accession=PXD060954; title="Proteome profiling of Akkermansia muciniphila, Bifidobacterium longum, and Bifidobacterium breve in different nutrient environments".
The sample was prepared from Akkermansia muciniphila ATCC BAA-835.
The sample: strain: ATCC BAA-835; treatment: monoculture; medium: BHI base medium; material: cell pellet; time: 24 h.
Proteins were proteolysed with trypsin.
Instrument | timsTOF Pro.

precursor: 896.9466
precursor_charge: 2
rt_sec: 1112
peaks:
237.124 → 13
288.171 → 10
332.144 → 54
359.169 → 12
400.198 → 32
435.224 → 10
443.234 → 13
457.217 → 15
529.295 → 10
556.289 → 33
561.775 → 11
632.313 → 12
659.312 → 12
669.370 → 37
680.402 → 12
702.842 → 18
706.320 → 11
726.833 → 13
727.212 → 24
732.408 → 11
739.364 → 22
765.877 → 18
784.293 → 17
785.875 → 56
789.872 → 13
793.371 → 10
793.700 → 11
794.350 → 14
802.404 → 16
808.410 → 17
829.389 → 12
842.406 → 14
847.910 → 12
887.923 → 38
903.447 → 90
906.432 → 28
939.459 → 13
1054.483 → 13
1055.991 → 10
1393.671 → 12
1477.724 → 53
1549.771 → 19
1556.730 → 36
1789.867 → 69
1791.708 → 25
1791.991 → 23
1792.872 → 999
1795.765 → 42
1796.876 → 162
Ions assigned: 400.198 [b(3)], 457.217 [b(4)], 556.289 [b(5)], 669.370 [b(6)], 829.389 [b(7)], 887.923 [prec-18^2+], 1393.671 [y(13)], 1556.730 [y(14)], 1792.872 [prec]
Likeliest peptide: VHYGVIC[+57.0215]DASALNAFR
Reliability: 0.90
Modified residues: carbamidomethylation on C7; Precursor error: +3.3 ppm; Matched intensity: 55%; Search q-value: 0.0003; Residues whose order the peaks leave open: V1-H2, D8-R16